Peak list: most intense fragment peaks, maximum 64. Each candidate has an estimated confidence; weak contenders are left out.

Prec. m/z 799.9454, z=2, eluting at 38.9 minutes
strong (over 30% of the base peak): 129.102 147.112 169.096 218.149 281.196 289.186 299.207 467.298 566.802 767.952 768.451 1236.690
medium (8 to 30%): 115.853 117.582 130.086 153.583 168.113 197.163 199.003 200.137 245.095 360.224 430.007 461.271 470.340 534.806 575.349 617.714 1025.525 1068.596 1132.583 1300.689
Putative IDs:
  KGLPAPM[Oxidation]NTVLTAAAK (prob. 99%)
Molecular formula: C70H123N19O21S | Mass error: -6.2 ppm | Intensity explained: 86% | Cleavages seen: 8 of 15 | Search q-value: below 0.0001 | Protein: Plastocyanin-like domain-containing protein (NITMOv2_3660, A0A0K2GHG0) | Taxon: Nitrospira moscoviensis | Neutral mass: 1597.876 Da
Assignments: 147.11 (y1), 218.15 (y2), 289.19 (y3), 360.22 (y4), 461.27 (y5), 1132.58 (y11), 566.80 (y11++), 1300.69 (y13), 299.21 (b3), 467.30 (b5), 1025.53 (b10), 129.10 (y1-H2O), 130.09 (y1-NH3), 200.14 (y2-H2O), 1068.60 (y11-CH4SO), 534.81 (y11-CH4SO++), 1236.69 (y13-CH4SO), 168.11 (b2-H2O), 169.10 (b2-NH3), 281.20 (b3-H2O), 767.95 (precursor-CH4SO++), 245.10 (int(PM[Oxidation])), 768.45 (precursor-CH4SO++ M+1)

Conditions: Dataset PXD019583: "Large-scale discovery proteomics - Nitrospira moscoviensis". The sample was obtained from Nitrospira moscoviensis. The protein sample was treated with trypsin for digestion. These spectra were measured on Q Exactive.